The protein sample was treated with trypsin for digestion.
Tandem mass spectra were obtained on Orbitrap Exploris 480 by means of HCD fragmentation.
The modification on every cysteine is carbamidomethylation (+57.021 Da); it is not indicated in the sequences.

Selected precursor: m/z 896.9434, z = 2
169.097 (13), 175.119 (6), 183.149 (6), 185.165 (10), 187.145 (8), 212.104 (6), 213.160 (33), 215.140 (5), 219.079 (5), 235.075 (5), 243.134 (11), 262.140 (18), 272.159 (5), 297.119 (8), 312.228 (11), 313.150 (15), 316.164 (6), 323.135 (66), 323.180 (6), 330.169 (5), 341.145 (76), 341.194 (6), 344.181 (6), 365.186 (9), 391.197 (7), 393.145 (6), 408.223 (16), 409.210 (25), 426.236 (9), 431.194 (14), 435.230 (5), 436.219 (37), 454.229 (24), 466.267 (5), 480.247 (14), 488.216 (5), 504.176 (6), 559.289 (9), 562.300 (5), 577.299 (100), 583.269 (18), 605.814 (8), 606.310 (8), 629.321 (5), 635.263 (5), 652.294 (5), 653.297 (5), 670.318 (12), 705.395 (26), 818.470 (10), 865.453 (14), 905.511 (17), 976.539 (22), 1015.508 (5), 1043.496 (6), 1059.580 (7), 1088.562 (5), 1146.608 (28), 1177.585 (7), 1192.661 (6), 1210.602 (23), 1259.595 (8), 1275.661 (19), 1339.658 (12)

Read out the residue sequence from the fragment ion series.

Precursor neutral mass is 1791.872 Da (m/z 896.9434, charge state 2+).

y series (read from the C-terminus; start 19.018, water plus a proton):
y2 262.140: +243.122 = tentatively D + K, or R + S, order unknown
y3 409.210: +147.070 = F
y4 480.247: +71.037 = A
y5 577.299: +97.052 = P
y6 705.395: +128.096 = K
y7 818.470: +113.075 = L/I
y8 905.511: +87.041 = S
y9 976.539: +71.028 = A
y11 1210.602: +234.063 = tentatively M(+15.99) + S, order unknown
y12 1339.658: +129.056 = E
End of the y ladder to MH+: 453.22 = a stretch that the mass alone does not identify

b ladder from the N-terminus, baseline proton = 1.007:
b(n) 341.145: +340.138 = a stretch that the mass alone does not identify
b(n) 454.229: +113.084 = L/I
b(n) 583.269: +129.040 = E
b(n) 670.318: +87.049 = S

b 670.318 plus y 976.539 differs from the neutral mass plus two protons by 147.03 = M(+15.99)

These steps get as far as <340.138>LESM(+15.99)ASLKPAF<243.122>, leaving the gaps open. Mass does not tell L from I, so L stands for either.

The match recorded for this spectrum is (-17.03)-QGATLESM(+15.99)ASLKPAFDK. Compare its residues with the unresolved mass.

(-17.03)-QGAT accounts for the 340.138 gap (calc. 340.138).
DK accounts for the 243.122 gap (calc. 243.122).
The whole peptide comes to 1791.871 Da, against 1791.872 measured.

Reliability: 0.99
What each peak is: 169.097 -> internal PA, 187.145 -> internal TL-CO, 212.104 -> a3, 215.140 -> internal TL, 219.079 -> internal M(+15.99)A, 235.075 -> internal SM(+15.99), 243.134 -> internal LE, 262.140 -> y2, 272.159 -> internal ASL, 313.150 -> a4, 316.164 -> internal PAF, 323.135 -> b4-H2O, 330.169 -> internal LES, 341.145 -> b4, 344.181 -> internal TLE, 391.197 -> y3-H2O, 393.145 -> internal SM(+15.99)AS, 409.210 -> y3, 426.236 -> a5, 431.194 -> internal PAFD, 436.219 -> b5-H2O, 454.229 -> b5, 480.247 -> y4, 559.289 -> y5-H2O, 562.300 -> y10^2, 577.299 -> y5, 583.269 -> b6, 605.814 -> y11^2, 606.310 -> y11^2+i, 652.294 -> b7-H2O, 670.318 -> b7, 705.395 -> y6, 818.470 -> y7, 905.511 -> y8, 976.539 -> y9, 1059.580 -> y10-CH4SO, 1210.602 -> y11, 1275.661 -> y12-CH4SO, 1339.658 -> y12